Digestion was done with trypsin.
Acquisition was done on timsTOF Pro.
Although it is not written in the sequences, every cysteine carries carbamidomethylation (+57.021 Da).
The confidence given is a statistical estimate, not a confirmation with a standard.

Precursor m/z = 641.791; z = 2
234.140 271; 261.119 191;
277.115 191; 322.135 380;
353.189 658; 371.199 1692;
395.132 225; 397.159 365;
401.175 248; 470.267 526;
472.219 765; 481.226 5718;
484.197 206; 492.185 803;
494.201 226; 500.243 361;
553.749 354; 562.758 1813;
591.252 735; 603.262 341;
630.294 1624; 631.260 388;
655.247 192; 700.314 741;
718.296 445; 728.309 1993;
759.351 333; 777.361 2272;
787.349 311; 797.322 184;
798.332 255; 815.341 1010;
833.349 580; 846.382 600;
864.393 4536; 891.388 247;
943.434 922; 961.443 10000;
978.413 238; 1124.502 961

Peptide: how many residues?
Peptide length = 11 residues.

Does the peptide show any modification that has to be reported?
None to report.

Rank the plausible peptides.
SAYPSFCVHSK, 99%

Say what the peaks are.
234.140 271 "y2"; 261.119 191 "internal YP";
277.115 191 "?"; 322.135 380 "b3";
353.189 658 "y3-H2O"; 371.199 1692 "y3";
395.132 225 "internal SFC"; 397.159 365 "internal CVH";
401.175 248 "b4-H2O"; 470.267 526 "y4";
472.219 765 "y8-H2O 2+"; 481.226 5718 "y8 2+";
484.197 206 "?"; 492.185 803 "internal PSFC";
494.201 226 "internal SFCV"; 500.243 361 "?";
553.749 354 "y9-H2O 2+"; 562.758 1813 "y9 2+";
591.252 735 "internal PSFCV"; 603.262 341 "?";
630.294 1624 "y5"; 631.260 388 "?";
655.247 192 "?"; 700.314 741 "?";
718.296 445 "?"; 728.309 1993 "internal PSFCVH";
759.351 333 "y6-H2O"; 777.361 2272 "y6";
787.349 311 "?"; 797.322 184 "?";
798.332 255 "?"; 815.341 1010 "?";
833.349 580 "?"; 846.382 600 "y7-H2O";
864.393 4536 "y7"; 891.388 247 "?";
943.434 922 "y8-H2O"; 961.443 10000 "y8";
978.413 238 "?"; 1124.502 961 "y9"

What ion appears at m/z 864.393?
m/z: 864.393 | Ion: y7 | Description: the last 7 residues (SFCVHSK), charge 1+